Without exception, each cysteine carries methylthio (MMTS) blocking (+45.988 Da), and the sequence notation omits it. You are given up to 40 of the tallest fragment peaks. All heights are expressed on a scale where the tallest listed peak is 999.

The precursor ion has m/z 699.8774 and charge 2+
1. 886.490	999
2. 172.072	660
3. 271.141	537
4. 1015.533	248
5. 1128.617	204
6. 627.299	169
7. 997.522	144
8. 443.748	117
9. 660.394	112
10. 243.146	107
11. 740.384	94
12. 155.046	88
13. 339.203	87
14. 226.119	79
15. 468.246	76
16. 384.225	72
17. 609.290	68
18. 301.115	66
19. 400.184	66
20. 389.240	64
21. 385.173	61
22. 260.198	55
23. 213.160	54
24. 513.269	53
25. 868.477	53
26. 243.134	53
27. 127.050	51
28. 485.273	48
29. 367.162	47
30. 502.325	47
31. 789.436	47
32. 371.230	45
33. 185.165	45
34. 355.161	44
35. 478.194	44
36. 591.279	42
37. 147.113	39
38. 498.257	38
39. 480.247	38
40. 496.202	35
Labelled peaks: 147.113 = y1, 260.198 = y2, 389.240 = y3, 502.325 = y4, 660.394 = y6, 789.436 = y7, 886.490 = y8, 443.748 = y8²⁺, 1015.533 = y9, 1128.617 = y10, 172.072 = b2, 271.141 = b3, 384.225 = b4, 513.269 = b5, 371.230 = y3-H2O, 868.477 = y8-H2O, 997.522 = y9-H2O, 155.046 = b2-NH3, 243.146 = a3, 485.273 = a5, 185.165 = VL-CO internal, 213.160 = VL internal, 243.134 = LE internal, 385.173 = PEGT internal, 498.257 = PEGTI internal, 627.299 = PEGTIE internal
Hits:
  GNVLEPEGTIEIK [very high]
Mods: none
Calculated mass: 1397.7402 Da
Error: +0.0 ppm
Explained intensity: 83%
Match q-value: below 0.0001
Precursor neutral mass: 1397.740 Da
Residues whose order the peaks leave open: G1-N2, G8-T9

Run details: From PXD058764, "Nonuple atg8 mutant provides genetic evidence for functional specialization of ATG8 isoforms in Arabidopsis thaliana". The sample material stems from Arabidopsis thaliana. Protease for the digest: trypsin. MS2 spectra: HCD, acquired on Orbitrap Exploris 480.